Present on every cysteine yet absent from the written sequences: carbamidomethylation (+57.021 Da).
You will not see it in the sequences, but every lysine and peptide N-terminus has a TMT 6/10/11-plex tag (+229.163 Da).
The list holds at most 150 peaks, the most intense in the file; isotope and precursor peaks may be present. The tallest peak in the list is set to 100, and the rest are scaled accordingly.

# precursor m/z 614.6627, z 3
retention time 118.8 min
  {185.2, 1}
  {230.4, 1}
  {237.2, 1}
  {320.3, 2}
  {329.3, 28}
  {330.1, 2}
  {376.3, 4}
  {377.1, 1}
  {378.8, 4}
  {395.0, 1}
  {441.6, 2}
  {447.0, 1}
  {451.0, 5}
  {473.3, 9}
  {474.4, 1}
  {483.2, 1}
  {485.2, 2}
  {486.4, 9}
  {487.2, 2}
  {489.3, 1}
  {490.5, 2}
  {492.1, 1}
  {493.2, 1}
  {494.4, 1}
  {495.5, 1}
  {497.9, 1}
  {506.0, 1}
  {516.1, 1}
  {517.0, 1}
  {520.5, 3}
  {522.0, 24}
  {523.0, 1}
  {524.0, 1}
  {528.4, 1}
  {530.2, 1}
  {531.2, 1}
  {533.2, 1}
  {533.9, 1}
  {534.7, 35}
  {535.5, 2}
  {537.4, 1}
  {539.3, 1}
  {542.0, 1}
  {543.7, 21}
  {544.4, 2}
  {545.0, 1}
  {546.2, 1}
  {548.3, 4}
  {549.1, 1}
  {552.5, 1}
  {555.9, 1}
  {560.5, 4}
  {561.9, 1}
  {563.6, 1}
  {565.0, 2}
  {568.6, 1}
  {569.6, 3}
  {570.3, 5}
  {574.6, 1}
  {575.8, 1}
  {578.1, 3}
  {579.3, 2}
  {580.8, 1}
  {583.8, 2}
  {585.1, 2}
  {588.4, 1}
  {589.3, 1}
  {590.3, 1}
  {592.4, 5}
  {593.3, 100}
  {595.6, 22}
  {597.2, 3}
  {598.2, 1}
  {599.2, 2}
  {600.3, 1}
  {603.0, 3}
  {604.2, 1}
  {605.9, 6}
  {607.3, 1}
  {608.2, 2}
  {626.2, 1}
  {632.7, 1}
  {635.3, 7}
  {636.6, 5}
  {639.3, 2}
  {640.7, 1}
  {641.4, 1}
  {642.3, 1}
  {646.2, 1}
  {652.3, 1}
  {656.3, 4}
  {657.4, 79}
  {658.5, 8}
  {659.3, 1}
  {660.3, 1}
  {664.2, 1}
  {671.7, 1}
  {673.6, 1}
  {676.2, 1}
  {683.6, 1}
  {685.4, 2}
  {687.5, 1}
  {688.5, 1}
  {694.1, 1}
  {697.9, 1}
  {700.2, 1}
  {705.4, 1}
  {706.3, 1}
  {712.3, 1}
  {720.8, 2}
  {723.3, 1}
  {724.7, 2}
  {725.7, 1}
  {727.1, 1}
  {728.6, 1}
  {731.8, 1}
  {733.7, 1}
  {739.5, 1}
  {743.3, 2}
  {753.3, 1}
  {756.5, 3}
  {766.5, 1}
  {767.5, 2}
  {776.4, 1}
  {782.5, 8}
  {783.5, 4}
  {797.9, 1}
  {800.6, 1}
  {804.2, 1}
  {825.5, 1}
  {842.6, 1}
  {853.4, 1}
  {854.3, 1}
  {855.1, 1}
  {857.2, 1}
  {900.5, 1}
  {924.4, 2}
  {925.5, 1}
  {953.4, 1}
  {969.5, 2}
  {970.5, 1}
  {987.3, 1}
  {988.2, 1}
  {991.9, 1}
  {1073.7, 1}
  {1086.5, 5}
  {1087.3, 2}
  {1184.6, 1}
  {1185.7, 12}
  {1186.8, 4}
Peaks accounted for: 329.3 is y4++; 376.3 is y1; 377.1 is y1 isotope; 378.8 is y5++; 473.3 is y2; 474.4 is y2 isotope; 485.2 is b6-H2O++; 534.7 is b7-H2O++; 543.7 is b7++; 560.5 is y3; 593.3 is b8++; 595.6 is y9++; 657.4 is y4; 658.5 is y4 isotope; 756.5 is y5; 969.5 is b6-H2O; 970.5 is b6-H2O isotope; 1086.5 is b7; 1087.3 is b7 isotope; 1185.7 is b8; 1186.8 is b8 isotope
Best candidate: MMCTFSVVPSPK - firm
Modified residues: only the fixed ones; Molecular formula: C76[13C]8H138N16[15N]2O21S3; Calculated mass: 1840.9655 Da; Matched intensity: 61%; Bonds covered: 6 of 11; Neutral mass: 1840.966 Da

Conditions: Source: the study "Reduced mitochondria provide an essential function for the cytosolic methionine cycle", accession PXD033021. Organism(s): Paratrimastix pyriformis. Recorded for this sample: material: cells; tmt channels: differential centrifugation subcellular fractions (LOPIT). The enzyme used for digestion was trypsin. Run on Orbitrap Fusion, fragmented with CID. Fragment tolerance: 0.5 m/z.